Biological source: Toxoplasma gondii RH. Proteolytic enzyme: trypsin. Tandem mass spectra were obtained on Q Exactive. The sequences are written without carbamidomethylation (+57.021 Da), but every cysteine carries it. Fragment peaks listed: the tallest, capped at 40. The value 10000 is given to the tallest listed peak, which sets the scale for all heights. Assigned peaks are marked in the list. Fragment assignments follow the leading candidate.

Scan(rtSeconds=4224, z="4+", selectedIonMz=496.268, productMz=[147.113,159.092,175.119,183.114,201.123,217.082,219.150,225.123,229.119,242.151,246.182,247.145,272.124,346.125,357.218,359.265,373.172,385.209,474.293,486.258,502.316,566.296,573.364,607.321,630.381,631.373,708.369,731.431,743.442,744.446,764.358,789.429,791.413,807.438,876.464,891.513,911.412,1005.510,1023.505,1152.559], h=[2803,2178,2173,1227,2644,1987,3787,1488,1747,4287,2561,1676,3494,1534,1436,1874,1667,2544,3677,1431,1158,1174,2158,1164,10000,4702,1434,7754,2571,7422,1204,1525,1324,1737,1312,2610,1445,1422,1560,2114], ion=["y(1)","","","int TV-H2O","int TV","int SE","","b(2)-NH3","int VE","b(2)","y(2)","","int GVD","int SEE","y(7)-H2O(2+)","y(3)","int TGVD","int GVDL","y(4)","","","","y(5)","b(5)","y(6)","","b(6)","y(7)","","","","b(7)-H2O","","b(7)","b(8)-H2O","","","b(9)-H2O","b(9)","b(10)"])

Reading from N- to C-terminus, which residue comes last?
Lysine (K)

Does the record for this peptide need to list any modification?
No, nothing to report.

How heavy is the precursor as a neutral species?
M = (m/z − 1.00728) × 4 = 1981.043 Da.

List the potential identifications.
1. LQVEHTVSEEVTGVDLVK (confidence 0.99)

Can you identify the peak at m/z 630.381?
m/z 630.381 is identified as y(6), representing the last 6 residues (GVDLVK), charge 1+.

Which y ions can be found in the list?
y1, y2, y3, y4, y5, y6 and y7.